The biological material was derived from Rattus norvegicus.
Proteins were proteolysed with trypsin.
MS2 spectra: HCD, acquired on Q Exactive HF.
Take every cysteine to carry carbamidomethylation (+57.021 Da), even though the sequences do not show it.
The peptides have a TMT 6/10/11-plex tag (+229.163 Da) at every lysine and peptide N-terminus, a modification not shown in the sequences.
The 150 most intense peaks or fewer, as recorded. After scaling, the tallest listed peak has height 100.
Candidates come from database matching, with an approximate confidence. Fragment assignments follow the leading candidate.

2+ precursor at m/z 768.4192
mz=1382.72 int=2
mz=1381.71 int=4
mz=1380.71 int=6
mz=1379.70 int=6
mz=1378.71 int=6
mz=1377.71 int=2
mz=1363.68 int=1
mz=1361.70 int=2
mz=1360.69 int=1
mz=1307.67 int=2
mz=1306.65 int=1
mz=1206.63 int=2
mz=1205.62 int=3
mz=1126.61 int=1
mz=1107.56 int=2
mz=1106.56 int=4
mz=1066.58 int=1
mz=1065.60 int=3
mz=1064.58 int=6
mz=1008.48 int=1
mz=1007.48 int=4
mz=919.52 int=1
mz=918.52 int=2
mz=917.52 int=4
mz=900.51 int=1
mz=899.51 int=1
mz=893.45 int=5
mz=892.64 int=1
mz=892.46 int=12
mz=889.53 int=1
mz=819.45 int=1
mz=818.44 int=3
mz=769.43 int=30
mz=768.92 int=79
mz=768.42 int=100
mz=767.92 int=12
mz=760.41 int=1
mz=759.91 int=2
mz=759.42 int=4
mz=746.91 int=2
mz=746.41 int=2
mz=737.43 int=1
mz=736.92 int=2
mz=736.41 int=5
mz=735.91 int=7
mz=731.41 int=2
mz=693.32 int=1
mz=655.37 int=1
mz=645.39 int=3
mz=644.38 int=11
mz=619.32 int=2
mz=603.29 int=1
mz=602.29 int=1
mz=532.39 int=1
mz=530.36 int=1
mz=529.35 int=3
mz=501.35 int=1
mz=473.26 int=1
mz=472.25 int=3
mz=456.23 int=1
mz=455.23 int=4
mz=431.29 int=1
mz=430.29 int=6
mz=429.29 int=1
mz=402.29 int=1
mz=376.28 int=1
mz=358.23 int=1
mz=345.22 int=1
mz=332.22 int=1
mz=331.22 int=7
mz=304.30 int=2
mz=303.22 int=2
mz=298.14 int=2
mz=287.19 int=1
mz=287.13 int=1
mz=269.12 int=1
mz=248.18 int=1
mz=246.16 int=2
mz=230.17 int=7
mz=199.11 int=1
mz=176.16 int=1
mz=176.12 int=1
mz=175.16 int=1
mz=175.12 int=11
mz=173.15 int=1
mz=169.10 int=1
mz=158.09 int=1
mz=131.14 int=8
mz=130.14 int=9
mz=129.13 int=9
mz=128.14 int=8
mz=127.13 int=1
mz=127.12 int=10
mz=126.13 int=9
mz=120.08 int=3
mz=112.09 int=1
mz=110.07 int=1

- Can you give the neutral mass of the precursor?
  The m/z less the proton mass (1.00728), all multiplied by 2, is 1534.824 Da.

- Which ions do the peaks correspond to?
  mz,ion
175.12,y1 +R
472.25,y4 +PAE
619.32,y5 +F
892.46,y8 +SSV
1007.48,y9 +D
1106.56,y10 +V
1205.62,y11 +V
331.22,b1 +T
430.29,b2 +V
529.35,b3 +V
644.38,b4 +D
731.41,b5 +S
818.44,b6 +S
917.52,b7 +V
1064.58,b8 +F
1361.70,b11 +PAE
158.09,y1-NH3
287.13,y2-NH3
455.23,y4-NH3
602.29,y5-NH3
899.51,b7-H2O
303.22,a1
402.29,a2
501.35,a3
759.42,precursor-H2O^2
768.42,precursor^2
169.10,internal PA
298.14,internal PAE
112.09,immonium R-NH3
120.08,immonium F
230.17,cleaved tag
126.13,reporter ion
127.12,reporter ion
127.13,reporter ion
128.14,reporter ion
129.13,reporter ion
130.14,reporter ion
131.14,reporter ion
176.12,y1 iso1
332.22,b1 iso1
431.29,b2 iso1
456.23,y4-NH3 iso1
473.26,y4 iso1
530.36,b3 iso1
603.29,y5-NH3 iso1
645.39,b4 iso1
759.91,precursor-H2O^2 iso1
760.41,precursor-H2O^2 iso2
768.92,precursor^2 iso1
769.43,precursor^2 iso2
819.45,b6 iso1
893.45,y8 iso1
900.51,b7-H2O iso1
918.52,b7 iso1
919.52,b7 iso2
1107.56,y10 iso1
1206.63,y11 iso1

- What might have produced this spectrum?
  TVVDSSVFPAER 0.99

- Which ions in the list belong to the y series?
  y1, y4, y5, y8, y9, y10 and y11.